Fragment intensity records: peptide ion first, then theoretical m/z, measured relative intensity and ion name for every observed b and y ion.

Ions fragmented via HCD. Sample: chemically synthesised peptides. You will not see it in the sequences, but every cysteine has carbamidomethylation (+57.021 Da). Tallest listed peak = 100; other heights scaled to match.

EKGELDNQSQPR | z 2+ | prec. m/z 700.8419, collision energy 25
> 258.145 / 14 = b2
> 272.172 / 71 = y2
> 315.166 / 7 = b3
> 400.230 / 11 = y3
> 444.209 / 20 = b4
> 487.262 / 21 = y4
> 557.293 / 14 = b5
> 615.321 / 12 = y5
> 636.321 / 36 = y11²⁺
> 672.320 / 26 = b6
> 729.364 / 52 = y6
> 786.363 / 3 = b7
> 844.391 / 47 = y7
> 914.421 / 7 = b8
> 957.475 / 48 = y8
> 1001.453 / 3 = b9
> 1086.517 / 13 = y9
> 1129.512 / 26 = b10
> 1143.539 / 100 = y10

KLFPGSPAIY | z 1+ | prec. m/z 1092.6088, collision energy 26
> 295.165 / 2 = y2
> 389.255 / 3 = b3
> 463.255 / 12 = y4
> 486.307 / 2 = b4
> 543.329 / 4 = b5
> 550.287 / 2 = y5
> 630.361 / 51 = b6
> 704.361 / 100 = y7
> 727.414 / 3 = b7
> 798.451 / 13 = b8
> 851.430 / 40 = y8
> 911.535 / 66 = b9
> 964.514 / 5 = y9

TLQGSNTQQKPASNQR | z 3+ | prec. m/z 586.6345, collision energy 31
> 175.119 / 2 = y1
> 215.139 / 24 = b2
> 303.178 / 1 = y2
> 336.675 / 7 = y6²⁺
> 343.198 / 3 = b3
> 400.219 / 1 = b4
> 400.722 / 3 = y7²⁺
> 417.220 / 2 = y3
> 464.752 / 2 = y8²⁺
> 504.252 / 9 = y4
> 528.781 / 3 = y9²⁺
> 575.290 / 4 = y5
> 579.305 / 9 = y10²⁺
> 636.326 / 7 = y11²⁺
> 671.341 / 2 = b13²⁺
> 672.342 / 83 = y6
> 679.842 / 12 = y12²⁺
> 708.353 / 100 = y13²⁺
> 772.382 / 75 = y14²⁺
> 800.437 / 14 = y7
> 828.924 / 2 = y15²⁺
> 928.496 / 10 = y8
> 1056.554 / 4 = y9
> 1157.602 / 2 = y10
> 1358.677 / 1 = y12

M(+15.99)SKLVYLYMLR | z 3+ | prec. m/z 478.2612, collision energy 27
> 175.119 / 7 = y1
> 210.125 / 1 = y3²⁺
> 235.075 / 1 = b2
> 288.165 / 1 = b5²⁺
> 288.203 / 13 = y2
> 291.657 / 10 = y4²⁺
> 348.199 / 4 = y5²⁺
> 363.170 / 2 = b3
> 369.696 / 3 = b6²⁺
> 419.243 / 41 = y3
> 426.238 / 1 = b7²⁺
> 429.731 / 1 = y6²⁺
> 476.254 / 6 = b4
> 575.322 / 23 = b5
> 582.307 / 100 = y4
> 695.391 / 29 = y5
> 738.385 / 20 = b6
> 851.470 / 11 = b7
> 858.454 / 8 = y6
> 957.523 / 1 = y7
> 1014.533 / 1 = b8

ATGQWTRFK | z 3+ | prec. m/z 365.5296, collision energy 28
> 147.113 / 8 = y1
> 173.092 / 14 = b2
> 225.645 / 1 = y3²⁺
> 276.169 / 4 = y4²⁺
> 294.181 / 7 = y2
> 369.208 / 16 = y5²⁺
> 433.238 / 9 = y6²⁺
> 450.282 / 12 = y3
> 461.748 / 52 = y7²⁺
> 474.738 / 1 = b8²⁺
> 512.272 / 32 = y8²⁺
> 551.330 / 50 = y4
> 737.409 / 100 = y5
> 865.468 / 6 = y6
> 922.489 / 4 = y7

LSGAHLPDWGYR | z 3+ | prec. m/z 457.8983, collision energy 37
> 175.119 / 19 = y1
> 201.123 / 6 = b2
> 233.624 / 1 = b5²⁺
> 258.145 / 2 = b3
> 329.182 / 1 = b4
> 338.182 / 3 = y2
> 395.204 / 12 = y3
> 396.206 / 2 = b8²⁺
> 397.185 / 2 = y6²⁺
> 466.241 / 20 = b5
> 522.257 / 2 = y8²⁺
> 579.325 / 1 = b6
> 581.283 / 100 = y4
> 586.286 / 1 = y10²⁺
> 629.802 / 2 = y11²⁺
> 696.310 / 11 = y5
> 791.405 / 1 = b8
> 793.363 / 95 = y6
> 906.447 / 24 = y7
> 1043.506 / 3 = y8

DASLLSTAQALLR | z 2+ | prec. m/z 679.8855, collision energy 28
> 175.119 / 7 = y1
> 187.071 / 5 = b2
> 274.103 / 28 = b3
> 288.203 / 6 = y2
> 387.187 / 27 = b4
> 401.287 / 4 = y3
> 500.271 / 13 = b5
> 600.383 / 13 = y5
> 671.420 / 19 = y6
> 772.468 / 26 = y7
> 859.500 / 100 = y8
> 972.584 / 50 = y9